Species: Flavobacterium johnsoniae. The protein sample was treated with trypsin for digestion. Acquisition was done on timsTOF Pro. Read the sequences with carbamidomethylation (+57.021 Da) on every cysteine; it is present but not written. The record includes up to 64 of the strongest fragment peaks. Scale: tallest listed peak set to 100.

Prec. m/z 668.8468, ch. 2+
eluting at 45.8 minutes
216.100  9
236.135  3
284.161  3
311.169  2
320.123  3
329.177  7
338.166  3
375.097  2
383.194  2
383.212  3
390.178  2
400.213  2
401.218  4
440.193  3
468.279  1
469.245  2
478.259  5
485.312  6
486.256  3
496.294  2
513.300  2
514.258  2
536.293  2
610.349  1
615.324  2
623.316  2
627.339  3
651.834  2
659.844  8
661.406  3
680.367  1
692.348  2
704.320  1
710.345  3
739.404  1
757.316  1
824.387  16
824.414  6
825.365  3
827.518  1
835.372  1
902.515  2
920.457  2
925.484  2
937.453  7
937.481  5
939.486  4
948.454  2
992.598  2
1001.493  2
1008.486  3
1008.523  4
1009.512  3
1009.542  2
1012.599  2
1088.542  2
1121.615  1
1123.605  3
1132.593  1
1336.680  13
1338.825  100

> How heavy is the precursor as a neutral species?
1335.679 Da, calculated as (m/z − 1.00728) × 2.

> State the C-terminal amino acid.
It is lysine (K).

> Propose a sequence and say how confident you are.
TNLALNSSFGNAK
Certainty: secure

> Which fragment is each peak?
* 216.10 = b2
* 311.17 = b3-H2O
* 329.18 = b3
* 383.19 = b4-NH3
* 390.18 = FGNA internal
* 400.21 = b4
* 469.25 = y9^2
* 485.31 = a5
* 513.30 = b5
* 536.29 = y5
* 623.32 = y6
* 627.34 = b6
* 659.84 = precursor-H2O^2
* 692.35 = y7-H2O
* 710.35 = y7
* 824.39 = y8
* 920.46 = y9-NH3
* 937.48 = y9
* 1008.52 = y10
* 1121.62 = y11
* 1336.68 = precursor

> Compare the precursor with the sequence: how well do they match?
Error +0.6 ppm vs. calculated m/z 668.8464.

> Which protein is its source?
Translocation and assembly module TamB C-terminal domain-containing protein (SAMN05444388_11394, A0A1M5UCF7), residues 570 to 582.

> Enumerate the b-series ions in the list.
b2, b3, b4, b5 and b6.

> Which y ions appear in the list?
y5, y6, y7, y8, y9, y10 and y11.